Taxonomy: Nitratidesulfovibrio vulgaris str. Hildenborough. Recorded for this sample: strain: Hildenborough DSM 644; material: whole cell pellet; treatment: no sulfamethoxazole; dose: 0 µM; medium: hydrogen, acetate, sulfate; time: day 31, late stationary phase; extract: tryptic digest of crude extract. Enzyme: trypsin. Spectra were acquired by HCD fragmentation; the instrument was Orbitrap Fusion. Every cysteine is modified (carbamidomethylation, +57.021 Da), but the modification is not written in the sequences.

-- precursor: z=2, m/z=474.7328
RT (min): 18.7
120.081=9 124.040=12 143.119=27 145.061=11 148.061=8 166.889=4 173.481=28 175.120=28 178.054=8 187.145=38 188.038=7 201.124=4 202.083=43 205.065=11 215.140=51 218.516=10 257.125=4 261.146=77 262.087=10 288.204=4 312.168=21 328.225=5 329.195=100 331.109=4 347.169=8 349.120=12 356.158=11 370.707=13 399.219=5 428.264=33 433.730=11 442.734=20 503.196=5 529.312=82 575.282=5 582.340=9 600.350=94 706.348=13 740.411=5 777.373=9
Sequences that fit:
1. SGGM[+15.9949]ATVPGR (secure)
Modified residues: oxidation on M4
Molecular formula: C37H65N13O14S
Error: +1.7 ppm
Intensity explained: 59%
Cleavages seen: 7 of 9
Protein match: D-lactate dehydrogenase (cytochrome) (DVU_0253, Q72FG1)
Taxon: Nitratidesulfovibrio vulgaris
Fragment assignments: 329.195 is y3, 600.350 is y6, 529.312 is y5, 202.083 is b3, 428.264 is y4, 175.120 is y1, 312.168 is y3-NH3, 442.734 is precursor-CH4SO++, 349.120 is b4, 356.158 is b5-CH4SO, 205.065 is int. GM[+15.9949], 145.061 is b2, 262.087 is int. GGM[+15.9949], 582.340 is y6-H2O, 740.411 is y8-CH4SO, 503.196 is b6-H2O, 331.109 is b4-H2O, 201.124 is int. TV